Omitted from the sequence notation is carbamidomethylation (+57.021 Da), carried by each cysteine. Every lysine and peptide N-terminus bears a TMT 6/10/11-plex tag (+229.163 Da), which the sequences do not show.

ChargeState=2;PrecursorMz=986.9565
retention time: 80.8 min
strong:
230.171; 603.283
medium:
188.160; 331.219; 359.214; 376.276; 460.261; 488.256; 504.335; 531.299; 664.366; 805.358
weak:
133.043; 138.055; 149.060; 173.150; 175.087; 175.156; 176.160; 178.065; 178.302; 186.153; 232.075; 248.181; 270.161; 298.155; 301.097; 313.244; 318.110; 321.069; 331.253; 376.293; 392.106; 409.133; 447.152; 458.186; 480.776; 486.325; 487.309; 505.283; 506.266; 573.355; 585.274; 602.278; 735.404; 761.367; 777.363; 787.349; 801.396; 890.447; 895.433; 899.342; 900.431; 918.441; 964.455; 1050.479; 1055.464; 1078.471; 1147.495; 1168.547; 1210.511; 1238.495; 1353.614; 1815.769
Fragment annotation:
m/z 230.171: cleaved tag
m/z 603.283: b3
m/z 805.358: b4
m/z 359.214: b1
m/z 376.276: y1
m/z 488.256: b2
m/z 331.219: a1
m/z 460.261: a2
m/z 664.366: y3
m/z 504.335: y2
m/z 1055.464: y6
m/z 918.441: b5
m/z 895.433: y5
m/z 735.404: y4
m/z 392.106: int(CCA)
m/z 890.447: a5
m/z 133.043: immonium C(cam)
m/z 777.363: a4
m/z 1078.471: b6
m/z 1210.511: a7
m/z 487.309: y2-NH3
m/z 321.069: int(CC)
m/z 787.349: b4-H2O
m/z 585.274: b3-H2O
m/z 1050.479: a6
m/z 232.075: int(CA)
m/z 900.431: b5-H2O
m/z 447.152: int(EDW(ox))
m/z 318.110: int(DW(ox))
m/z 486.325: y2-H2O
m/z 1168.547: y7
m/z 1238.495: b7
Proposed peptide: EEDW(ox)ICCACQK
Probability: 90%
Not ruled out: -
Molecular formula: C76[13C]8H131N19[15N]2O27S3; Precursor mass error: +4.6 ppm; Intensity explained: 79%; Backbone bonds with an ion: 10 of 10; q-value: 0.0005; From protein: Myelin-associated oligodendrocyte basic protein (Mobp, Q9D2P8); Taxon: Mus musculus; Residues whose order the peaks leave open: none

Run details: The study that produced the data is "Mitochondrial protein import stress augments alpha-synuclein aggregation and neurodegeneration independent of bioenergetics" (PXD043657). The sample comes from Mus musculus. Experimental condition: material: spinal cord, Triton X-100 insoluble fraction; extract: 0.5% Triton X-100 insoluble fraction. The protease used was trypsin. Run on Orbitrap Fusion Lumos.